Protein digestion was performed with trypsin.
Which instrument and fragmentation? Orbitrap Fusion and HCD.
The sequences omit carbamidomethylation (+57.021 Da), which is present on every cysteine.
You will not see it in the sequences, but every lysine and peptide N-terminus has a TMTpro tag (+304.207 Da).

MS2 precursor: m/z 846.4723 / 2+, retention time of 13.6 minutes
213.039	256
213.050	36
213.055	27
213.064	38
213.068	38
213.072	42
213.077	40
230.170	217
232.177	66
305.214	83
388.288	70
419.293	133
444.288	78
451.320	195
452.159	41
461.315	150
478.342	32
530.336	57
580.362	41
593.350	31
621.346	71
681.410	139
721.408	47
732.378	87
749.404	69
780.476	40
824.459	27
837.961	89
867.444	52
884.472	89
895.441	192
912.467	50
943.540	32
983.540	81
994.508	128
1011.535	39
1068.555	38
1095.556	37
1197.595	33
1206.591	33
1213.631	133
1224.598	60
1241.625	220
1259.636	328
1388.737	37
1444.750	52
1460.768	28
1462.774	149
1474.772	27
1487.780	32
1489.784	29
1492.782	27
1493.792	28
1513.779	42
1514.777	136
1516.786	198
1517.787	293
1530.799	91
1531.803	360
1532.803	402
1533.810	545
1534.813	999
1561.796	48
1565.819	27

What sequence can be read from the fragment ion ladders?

The uncharged mass of the precursor at m/z 846.4723 (2+) is 1690.930 Da.

The y series goes from the C-terminus, and its starting value is water plus a proton (19.018):
y1 451.320: +432.302 = K(+304.21)
y2 580.362: +129.042 = E
y3 681.410: +101.048 = T
y4 780.476: +99.066 = V
y5 943.540: +163.064 = Y
Last y -> MH+ (whole peptide): 748.40 = a gap, left open

b series | from N-terminus | start H+ (1.007):
b1 461.315: +460.308 = R with the terminal +304.21
b2 621.346: +160.031 = C(+57.02)
b3 749.404: +128.058 = Q
b4 912.467: +163.063 = Y
b5 1011.535: +99.068 = V
b7 1241.625: +230.090 = possibly E + T, or M + V
Gap from the last b ion to MH+ - H2O: 432.30 = K(+304.21)

Record: peptide RCQYVTEK, matched; mass 1690.932 Da, calculated.

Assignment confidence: almost certain
What each peak is: tag ion 305.21; y1+ 451.32; internal CQY 452.16; b1+ 461.32; y2+ 580.36; a2+ 593.35; b2+ 621.35; y3+ 681.41; a3+ 721.41; b3-NH3+ 732.38; b3+ 749.40; y4+ 780.48; precursor-NH3++ 837.96; a4+ 884.47; b4-NH3+ 895.44; b4+ 912.47; y5+ 943.54; a5+ 983.54; b5-NH3+ 994.51; b5+ 1011.54; b6-NH3+ 1095.56; a7+ 1213.63; b7-NH3+ 1224.60; b7+ 1241.63